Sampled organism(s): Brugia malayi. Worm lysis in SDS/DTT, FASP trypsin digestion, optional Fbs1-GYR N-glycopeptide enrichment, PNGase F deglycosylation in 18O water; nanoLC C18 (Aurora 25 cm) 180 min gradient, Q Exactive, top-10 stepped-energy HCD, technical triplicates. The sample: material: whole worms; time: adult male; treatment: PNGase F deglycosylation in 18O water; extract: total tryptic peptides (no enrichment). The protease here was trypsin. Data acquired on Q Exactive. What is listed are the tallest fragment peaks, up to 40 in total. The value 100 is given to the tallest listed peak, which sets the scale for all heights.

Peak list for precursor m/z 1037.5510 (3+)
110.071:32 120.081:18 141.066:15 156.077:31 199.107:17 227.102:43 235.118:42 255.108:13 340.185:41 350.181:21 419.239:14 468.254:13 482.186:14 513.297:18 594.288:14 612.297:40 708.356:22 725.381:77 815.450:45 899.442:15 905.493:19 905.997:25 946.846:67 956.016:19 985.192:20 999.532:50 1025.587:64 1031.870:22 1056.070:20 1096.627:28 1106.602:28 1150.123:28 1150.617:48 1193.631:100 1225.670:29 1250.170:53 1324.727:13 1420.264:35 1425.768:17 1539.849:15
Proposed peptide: GTNPELISSTLSTDGVLTVEAPLPHLAIQH (almost certain)
Molecular formula: C137H224N36O46; Theoretical neutral mass: 3109.6295 Da; Precursor error: +0.5 ppm; Share of listed intensity explained: 91%; Observed mass: 3109.631 Da; Residues whose order the peaks leave open: G1-N3, P4-L6, D14-L17, P22-L23, P24-L26, A27-Q29
Explained peaks:
156.077  y1 +H
468.254  y4 +AIQ
815.450  y7 +PHL
1025.587  y9 +PL
513.297  y9^2+
1096.627  y10 +A
1225.670  y11 +E
1324.727  y12 +V
1425.768  y13 +T
905.493  y17^2+
956.016  y18^2+ +T
999.532  y19^2+ +S
1056.070  y20^2+ +L
1106.602  y21^2+ +T
1150.123  y22^2+ +S
1193.631  y23^2+ +S
1250.170  y24^2+ +I
946.846  y27^3+ +PEL
612.297  b6
725.381  b7 +I
899.442  b9 +SS
141.066  b2-H2O
255.108  b3-H2O
482.186  b5-NH3
594.288  b6-H2O
708.356  b7-NH3
1031.870  prec-NH3^3+
199.107  int. PE-CO
227.102  int. PE
235.118  int. PH
340.185  int. PEL
419.239  int. PHLA
110.071  imm(H)
905.997  y17^2+ isotope
1150.617  y22^2+ isotope